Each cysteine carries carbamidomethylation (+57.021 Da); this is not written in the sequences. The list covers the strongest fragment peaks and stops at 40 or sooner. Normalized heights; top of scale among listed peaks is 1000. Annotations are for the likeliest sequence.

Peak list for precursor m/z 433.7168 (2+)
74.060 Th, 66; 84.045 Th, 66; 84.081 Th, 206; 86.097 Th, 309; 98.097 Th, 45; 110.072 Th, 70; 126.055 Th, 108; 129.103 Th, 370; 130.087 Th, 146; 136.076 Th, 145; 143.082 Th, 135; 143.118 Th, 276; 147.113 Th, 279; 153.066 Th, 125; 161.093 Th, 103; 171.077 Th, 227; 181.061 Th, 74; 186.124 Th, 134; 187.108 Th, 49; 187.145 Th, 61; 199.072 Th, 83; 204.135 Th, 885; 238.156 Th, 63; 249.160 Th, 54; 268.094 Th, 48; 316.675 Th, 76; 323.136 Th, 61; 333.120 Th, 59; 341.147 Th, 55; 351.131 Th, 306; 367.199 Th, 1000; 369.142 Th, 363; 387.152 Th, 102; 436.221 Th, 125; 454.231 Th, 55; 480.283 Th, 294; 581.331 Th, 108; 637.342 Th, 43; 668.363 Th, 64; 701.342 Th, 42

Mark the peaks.
imm. T at 74.06, a1 at 84.05, imm. K-NH3 at 84.08, imm. L/I at 86.10, y1-H2O at 129.10, y1-NH3 at 130.09, imm. Y at 136.08, y1 at 147.11, a2 at 171.08, b2-H2O at 181.06, y2-H2O at 186.12, y2-NH3 at 187.11, b2 at 199.07, y2 at 204.14, b3-H2O at 268.09, y3 at 367.20, b4-H2O at 369.14, b4 at 387.15, y4 at 480.28, y5 at 581.33, y6 at 668.36

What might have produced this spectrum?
{"[-18.0106]-ESSTIYGK": "99%"}

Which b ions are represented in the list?
b2 and b4.

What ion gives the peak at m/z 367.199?
m/z 367.199 represents y3, namely the last 3 residues (YGK), charge 1+.

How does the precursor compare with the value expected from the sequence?
By calculation the m/z is 433.7164, which means an error of +1.0 ppm.